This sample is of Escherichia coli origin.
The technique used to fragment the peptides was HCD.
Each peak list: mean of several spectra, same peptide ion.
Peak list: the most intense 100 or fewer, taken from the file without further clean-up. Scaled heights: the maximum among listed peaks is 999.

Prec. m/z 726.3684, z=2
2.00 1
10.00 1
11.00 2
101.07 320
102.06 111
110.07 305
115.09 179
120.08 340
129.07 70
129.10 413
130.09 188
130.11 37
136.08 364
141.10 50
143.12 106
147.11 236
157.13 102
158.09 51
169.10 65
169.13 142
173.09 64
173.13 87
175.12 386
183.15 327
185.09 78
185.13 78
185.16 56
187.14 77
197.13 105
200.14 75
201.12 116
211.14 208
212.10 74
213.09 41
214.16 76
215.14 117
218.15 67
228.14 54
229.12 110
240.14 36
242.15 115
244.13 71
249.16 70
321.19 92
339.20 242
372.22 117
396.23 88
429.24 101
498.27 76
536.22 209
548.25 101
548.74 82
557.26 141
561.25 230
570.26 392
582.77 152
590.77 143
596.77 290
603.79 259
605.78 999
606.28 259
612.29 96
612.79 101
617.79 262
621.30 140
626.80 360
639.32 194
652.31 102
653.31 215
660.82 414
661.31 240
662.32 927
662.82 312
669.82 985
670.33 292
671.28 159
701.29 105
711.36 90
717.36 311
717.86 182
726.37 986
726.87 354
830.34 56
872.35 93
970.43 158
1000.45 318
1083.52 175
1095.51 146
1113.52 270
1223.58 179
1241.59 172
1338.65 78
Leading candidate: LPQLGIEFSGPGAK, carrying a potassium ion in place of a proton (+37.956 Da) at an undetermined site - 0.99
Organism: Escherichia coli
Ion assignments:
immonium Q 101.07
immonium F 120.08
y1-H2O 129.10
y1-NH3 130.09
y1-H2O iso1 130.11
y1 147.11
a2 183.15
y2-H2O 200.14
y2-NH3 201.12
b2 211.14
internal-GPG 212.10
y2 218.15
b3-H2O 321.19
b3 339.20
y4 372.22
internal-PQLG 396.23
y5 429.24
y6-H2O 498.27
y11^2 557.26
y12-H2O^2 612.29
y12-NH3^2 612.79
y12^2 621.30
y13-H2O^2 660.82
y13-H2O^2 iso1 661.31
y13^2 669.82
y13^2 iso1 670.33
precursor-H2O^2 717.36
precursor-H2O^2 iso1 717.86
precursor^2 726.37
precursor^2 iso1 726.87
y8 830.34
y10 1000.45
y11-H2O 1095.51
y11 1113.52
y12-H2O 1223.58
y12 1241.59
y13 1338.65